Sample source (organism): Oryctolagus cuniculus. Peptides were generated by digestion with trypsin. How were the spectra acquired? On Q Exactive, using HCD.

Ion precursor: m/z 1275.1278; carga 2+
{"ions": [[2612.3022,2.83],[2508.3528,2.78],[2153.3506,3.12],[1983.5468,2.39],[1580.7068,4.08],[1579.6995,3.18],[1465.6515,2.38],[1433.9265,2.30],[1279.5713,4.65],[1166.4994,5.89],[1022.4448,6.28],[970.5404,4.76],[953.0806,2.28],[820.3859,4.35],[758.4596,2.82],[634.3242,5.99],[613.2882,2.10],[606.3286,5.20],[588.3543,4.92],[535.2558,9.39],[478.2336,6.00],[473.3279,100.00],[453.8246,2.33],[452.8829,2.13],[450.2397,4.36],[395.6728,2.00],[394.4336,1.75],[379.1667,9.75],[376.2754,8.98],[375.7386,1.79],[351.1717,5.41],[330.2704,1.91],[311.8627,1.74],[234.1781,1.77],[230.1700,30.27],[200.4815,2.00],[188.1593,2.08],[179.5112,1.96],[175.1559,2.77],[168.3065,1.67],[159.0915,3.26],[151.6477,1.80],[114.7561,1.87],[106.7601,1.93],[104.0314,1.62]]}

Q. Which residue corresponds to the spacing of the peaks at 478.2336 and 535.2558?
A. The separation is 57.0222, consistent with glycine (G) at residue mass 57.0215.

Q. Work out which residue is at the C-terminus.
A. K, that is, lysine.

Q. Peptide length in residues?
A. A total of 20 residues.

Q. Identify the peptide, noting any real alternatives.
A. [+229.1629]-C[+45.9877]VGVGESDGSIWNPDGIDPK[+229.1629]
Confidence: near certain

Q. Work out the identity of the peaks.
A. 376.2754 = y1 +K[+229.1629] | 473.3279 = y2 +P | 588.3543 = y3 +D | 758.4596 = y5 +GI | 970.5404 = y7 +PD | 379.1667 = b1 +[+229.1629]-C[+45.9877] | 478.2336 = b2 +V | 535.2558 = b3 +G | 634.3242 = b4 +V | 820.3859 = b6 +GE | 1022.4448 = b8 +SD | 1166.4994 = b10 +GS | 1465.6515 = b12 +IW | 1579.6995 = b13 +N | 351.1717 = a1 | 450.2397 = a2 | 606.3286 = a4 | 159.0915 = Imm-W | 230.1700 = cleaved tag | 1580.7068 = b13 13C

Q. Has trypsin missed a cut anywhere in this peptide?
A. There are none.

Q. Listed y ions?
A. y1, y2, y3, y5 and y7.